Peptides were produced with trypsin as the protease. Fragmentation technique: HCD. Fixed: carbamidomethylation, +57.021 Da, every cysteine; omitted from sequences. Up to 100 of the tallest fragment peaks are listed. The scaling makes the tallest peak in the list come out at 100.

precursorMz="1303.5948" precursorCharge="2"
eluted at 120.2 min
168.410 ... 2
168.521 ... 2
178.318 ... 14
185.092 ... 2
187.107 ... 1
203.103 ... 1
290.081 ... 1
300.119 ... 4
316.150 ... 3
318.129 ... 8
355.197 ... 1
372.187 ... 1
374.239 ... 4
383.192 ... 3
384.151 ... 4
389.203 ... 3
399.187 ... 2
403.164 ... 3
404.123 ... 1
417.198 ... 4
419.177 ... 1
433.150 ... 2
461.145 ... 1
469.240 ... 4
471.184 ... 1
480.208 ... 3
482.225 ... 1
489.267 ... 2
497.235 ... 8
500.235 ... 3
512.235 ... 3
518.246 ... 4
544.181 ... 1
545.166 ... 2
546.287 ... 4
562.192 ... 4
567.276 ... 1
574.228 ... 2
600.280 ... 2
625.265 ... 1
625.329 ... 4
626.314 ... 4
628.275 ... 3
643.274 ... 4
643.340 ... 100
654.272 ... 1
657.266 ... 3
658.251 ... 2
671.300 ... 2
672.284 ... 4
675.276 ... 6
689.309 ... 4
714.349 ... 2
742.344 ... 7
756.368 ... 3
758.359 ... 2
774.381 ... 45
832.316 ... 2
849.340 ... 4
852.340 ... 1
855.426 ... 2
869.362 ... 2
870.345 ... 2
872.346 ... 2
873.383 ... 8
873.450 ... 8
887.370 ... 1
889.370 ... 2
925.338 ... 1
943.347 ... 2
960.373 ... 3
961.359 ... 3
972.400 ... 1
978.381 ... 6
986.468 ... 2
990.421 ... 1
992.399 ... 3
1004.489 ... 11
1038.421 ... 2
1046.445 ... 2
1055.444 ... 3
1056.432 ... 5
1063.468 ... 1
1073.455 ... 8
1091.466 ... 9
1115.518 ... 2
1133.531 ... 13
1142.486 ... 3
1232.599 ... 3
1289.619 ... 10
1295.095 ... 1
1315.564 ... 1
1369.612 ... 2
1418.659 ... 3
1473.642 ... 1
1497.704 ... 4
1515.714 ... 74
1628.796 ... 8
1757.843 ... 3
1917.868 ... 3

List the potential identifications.
TTDVTGNCELPEGVEMVMPGDNIK [99%]

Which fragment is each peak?
| m/z | ion |
|---|---|
| 643.340 | y6 |
| 1515.714 | y14 |
| 774.381 | y7 |
| 1133.531 | y10 |
| 1004.489 | y9 |
| 1289.619 | y12 |
| 1091.466 | b10 |
| 873.450 | y8 |
| 497.235 | internal PGDNI |
| 1073.455 | b10-H2O |
| 318.129 | b3 |
| 1628.796 | y15 |
| 978.381 | b9 |
| 300.119 | b3-H2O |
| 849.340 | b8 |
| 417.198 | b4 |
| 518.246 | b5 |
| 546.287 | y5 |
| 384.151 | internal PGDN |
| 672.284 | b7-NH3 |
| 374.239 | y3 |
| 626.314 | y6-NH3 |
| 625.329 | y6-H2O |
| 1497.704 | y14-H2O |
| 689.309 | b7 |
| 643.274 | internal PEGVEM |
| 1418.659 | y13 |
| 960.373 | b9-H2O |
| 1757.843 | y16 |
| 1232.599 | y11 |
| 1917.868 | y17 |
| 756.368 | y7-H2O |
| 512.235 | internal PEGVE |
| 961.359 | b9-NH3 |
| 403.164 | internal CEL |
| 500.235 | b5-H2O |
| 316.150 | internal TDV |
| 383.192 | internal PEGV |
| 389.203 | a4 |
| 671.300 | b7-H2O |
| 758.359 | y14 2+ |
| 489.267 | y4 |
| 185.092 | b2-H2O |
| 1115.518 | y10-H2O |
| 832.316 | b8-NH3 |
| 433.150 | internal TGNC |
| 399.187 | b4-H2O |
| 372.187 | internal VTGN |
| 203.103 | b2 |
| 1063.468 | a10 |
| 404.123 | internal NCE |
| 1473.642 | b14 |
| 461.145 | internal GNCE |
| 290.081 | internal CE |

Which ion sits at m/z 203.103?
The signal at m/z 203.103 is annotated b2: the first 2 residues (TT), charge 1+.

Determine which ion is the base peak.
The peak at m/z 643.340 is assigned to y6, which represents the last 6 residues (PGDNIK), charge 1+.

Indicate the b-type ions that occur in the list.
b2, b3, b4, b5, b7, b8, b9, b10 and b14.

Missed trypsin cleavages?
Zero missed sites.